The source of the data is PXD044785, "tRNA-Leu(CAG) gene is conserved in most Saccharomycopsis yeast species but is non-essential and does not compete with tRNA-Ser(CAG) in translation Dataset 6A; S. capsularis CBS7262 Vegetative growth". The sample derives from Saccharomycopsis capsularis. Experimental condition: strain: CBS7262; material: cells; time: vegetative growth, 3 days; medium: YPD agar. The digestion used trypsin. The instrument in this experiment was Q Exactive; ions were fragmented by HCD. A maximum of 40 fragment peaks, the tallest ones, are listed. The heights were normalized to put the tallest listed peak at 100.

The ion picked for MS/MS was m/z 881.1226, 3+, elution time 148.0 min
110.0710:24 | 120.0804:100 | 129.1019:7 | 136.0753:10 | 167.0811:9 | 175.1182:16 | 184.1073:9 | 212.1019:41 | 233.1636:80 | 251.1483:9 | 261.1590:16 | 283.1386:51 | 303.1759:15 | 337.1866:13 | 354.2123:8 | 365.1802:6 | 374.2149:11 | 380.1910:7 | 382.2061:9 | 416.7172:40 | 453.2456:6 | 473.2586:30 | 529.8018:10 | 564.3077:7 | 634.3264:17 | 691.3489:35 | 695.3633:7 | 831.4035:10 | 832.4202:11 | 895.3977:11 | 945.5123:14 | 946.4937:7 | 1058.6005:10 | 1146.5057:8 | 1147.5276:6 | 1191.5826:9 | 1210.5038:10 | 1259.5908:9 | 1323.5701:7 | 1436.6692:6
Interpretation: FLPNAVALEHLILSNNGM[+15.9949]GP[+15.9949]FAGAR [toss-up]
Observed mass: 2640.346 Da
Labelled peaks:
120.0804	imm(F)
233.1636	a2
283.1386	int. PNA
212.1019	int. PN
691.3489	y7
110.0710	imm(H)
634.3264	y6
175.1182	y1
261.1590	b2
303.1759	y3
374.2149	y4
895.3977	y9
831.4035	y9-CH4SO
1210.5038	y12
251.1483	int. HL
184.1073	int. PN-CO
382.2061	int. PNAV
380.1910	int. LEH
1436.6692	y14
453.2456	int. PNAVA